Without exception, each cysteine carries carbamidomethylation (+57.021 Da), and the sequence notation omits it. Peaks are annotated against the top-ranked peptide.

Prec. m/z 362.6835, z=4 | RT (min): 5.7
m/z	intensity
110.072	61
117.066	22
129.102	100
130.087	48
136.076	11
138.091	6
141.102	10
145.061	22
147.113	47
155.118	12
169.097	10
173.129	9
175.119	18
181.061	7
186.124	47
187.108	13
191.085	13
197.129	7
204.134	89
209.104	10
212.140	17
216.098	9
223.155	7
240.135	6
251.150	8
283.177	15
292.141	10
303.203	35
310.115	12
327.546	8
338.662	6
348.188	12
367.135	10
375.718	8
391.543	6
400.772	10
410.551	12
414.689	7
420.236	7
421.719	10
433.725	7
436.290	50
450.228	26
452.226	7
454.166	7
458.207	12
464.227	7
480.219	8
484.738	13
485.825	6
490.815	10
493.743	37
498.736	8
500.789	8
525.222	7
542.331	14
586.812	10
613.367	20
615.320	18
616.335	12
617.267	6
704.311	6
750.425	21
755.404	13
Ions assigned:
| m/z | ion |
|---|---|
| 147.11 | y1 |
| 204.13 | y2 |
| 303.20 | y3 |
| 542.33 | y6 |
| 613.37 | y7 |
| 750.43 | y8 |
| 375.72 | y8^2+ |
| 500.79 | y10^2+ |
| 586.81 | y12^2+ |
| 391.54 | y12^3+ |
| 615.32 | y13^2+ |
| 410.55 | y13^3+ |
| 129.10 | y1-18 |
| 130.09 | y1-17 |
| 186.12 | y2-18 |
| 187.11 | y2-17 |
| 191.09 | a2 |
| 240.14 | internal-GT(-h2o)V |
| 310.12 | internal-GDH |
| 367.14 | internal-GGDH |
| 110.07 | immonium H |
Top candidate: MSGGDHIHAGT(-h2o)VVGK 0.85
PTMs: dehydration on T11
Monoisotopic mass: 1446.7038 Da
Bonds covered: 9 of 14
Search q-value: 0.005
Observed mass: 1446.705 Da

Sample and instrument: Source species: Brachypodium distachyon. Recorded for this sample: material: leaf; health: healthy; extract: co-immunoprecipitation eluate, in-gel trypsin digest. enzyme=trypsin. Measured on Q Exactive HF (HCD).